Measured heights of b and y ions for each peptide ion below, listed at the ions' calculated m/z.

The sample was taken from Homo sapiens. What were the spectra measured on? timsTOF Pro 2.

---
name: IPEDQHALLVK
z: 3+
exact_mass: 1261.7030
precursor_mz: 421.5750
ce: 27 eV
Mz: [1052.573,923.531,904.452,791.368,680.445,575.317,543.386,526.790,472.349,462.269,452.730,404.756,396.188]
y: [51,47,26,100,54,36,58,48,81,68,75,59,66]
assignment: ["y9+","y8+","b8+","b7+","y6+","y10++","y5+","y9++","y4+","y8++","b8++","y7++","b7++"]

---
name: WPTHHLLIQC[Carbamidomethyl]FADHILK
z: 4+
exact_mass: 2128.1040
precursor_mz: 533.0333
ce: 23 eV
Mz: [1244.646,1131.562,1003.503,885.473,843.472,772.389,752.880,735.911,696.404,659.305,643.827,625.367,622.826,566.284,563.811,522.246,510.340,502.255,499.782,443.240,422.240,386.698]
y: [28,20,45,39,37,73,79,79,49,57,66,82,57,10,94,74,65,100,65,79,13,78]
assignment: ["y10+","y9+","y8+","b7+","y7+","b6+","b12++","y12++","y6+","b5+","b10++","y5+","y10++","y9++","b9++","b4+","y4+","y8++","b8++","b7++","y7++","b6++"]

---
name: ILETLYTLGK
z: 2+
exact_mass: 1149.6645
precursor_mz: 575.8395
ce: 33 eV
Mz: [1037.588,924.504,834.461,795.461,694.413,581.329,457.266,418.266,317.218]
y: [44,66,30,100,25,62,48,53,6]
assignment: ["y9+","y8+","b7+","y7+","y6+","y5+","b4+","y4+","y3+"]

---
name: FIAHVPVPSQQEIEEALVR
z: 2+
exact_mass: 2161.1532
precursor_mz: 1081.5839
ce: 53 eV
Mz: [1594.844,1398.722,764.445,665.377,587.351,568.324,469.256,458.309]
y: [47,6,45,29,60,100,62,66]
assignment: ["y14+","y12+","b7+","b6+","y5+","b5+","b4+","y4+"]

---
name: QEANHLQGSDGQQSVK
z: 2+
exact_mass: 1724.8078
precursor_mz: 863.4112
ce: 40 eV
Mz: [1468.714,1080.470,1033.491,905.432,848.411,821.390,693.331,646.352,580.247,461.272,333.213]
y: [100,48,42,50,68,80,52,45,80,73,71]
assignment: ["y14+","b10+","y10+","y9+","y8+","b7+","b6+","y6+","b5+","y4+","y3+"]

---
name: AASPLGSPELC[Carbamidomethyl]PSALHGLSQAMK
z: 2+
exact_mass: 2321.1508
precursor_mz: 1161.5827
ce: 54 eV
Mz: [1083.514,810.399,734.387,677.365,584.304]
y: [38,8,54,44,100]
assignment: ["b11+","b9+","y7+","y6+","b7+"]

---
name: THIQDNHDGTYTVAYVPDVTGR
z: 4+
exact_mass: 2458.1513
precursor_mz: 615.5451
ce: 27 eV
Mz: [1383.592,1282.545,1119.481,977.505,961.412,908.418,906.468,858.884,846.385,777.353,743.405,741.834,721.370,709.326,692.300,644.336,641.776,595.283,560.244,547.283,432.257,372.206,352.198,333.188,322.672,239.114]
y: [11,11,12,10,9,26,16,18,19,56,35,37,3,10,36,100,25,13,24,21,16,20,15,18,25,17]
assignment: ["b12+","b11+","b10+","y9+","b8+","b16++","y8+","b15++","b7+","b14++","y7+","b13++","y13++","b6+","b12++","y6+","b11++","b5+","b10++","y5+","y4+","y7++","b3+","y3+","y6++","b2+"]

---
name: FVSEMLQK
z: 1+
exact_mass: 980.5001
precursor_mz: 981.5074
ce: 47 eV
Mz: [835.402,834.439,707.343,648.339,594.259,519.296,463.219,388.255,275.171]
y: [36,37,78,97,38,97,85,48,100]
assignment: ["b7+","y7+","b6+","y5+","b5+","y4+","b4+","y3+","y2+"]

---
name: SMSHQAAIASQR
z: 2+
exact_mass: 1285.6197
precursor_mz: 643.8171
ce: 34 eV
Mz: [981.522,844.464,826.388,716.405,713.304,645.368,642.266,574.331,571.229,443.171]
y: [56,100,34,34,76,58,20,30,35,32]
assignment: ["y9+","y8+","b8+","y7+","b7+","y6+","b6+","y5+","b5+","b4+"]

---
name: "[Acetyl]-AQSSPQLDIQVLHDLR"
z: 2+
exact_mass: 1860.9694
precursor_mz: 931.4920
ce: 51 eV
Mz: [1349.754,1221.695,1108.611,993.584,880.500,752.441,653.373,540.289,403.230,329.146]
y: [65,51,56,30,72,24,100,32,42,51]
assignment: ["y11+","y10+","y9+","y8+","y7+","y6+","y5+","y4+","y3+","b3+"]

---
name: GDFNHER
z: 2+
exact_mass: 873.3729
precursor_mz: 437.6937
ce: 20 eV
Mz: [702.332,700.269,571.226,555.263,441.220,434.167,304.162]
y: [62,61,77,62,64,62,100]
assignment: ["y5+","b6+","b5+","y4+","y3+","b4+","y2+"]

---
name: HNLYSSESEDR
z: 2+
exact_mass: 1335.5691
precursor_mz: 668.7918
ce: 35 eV
Mz: [1199.517,1085.475,972.391,809.327,722.295,506.221,365.193,252.109]
y: [57,39,100,25,34,56,43,54]
assignment: ["y10+","y9+","y8+","y7+","y6+","y4+","b3+","b2+"]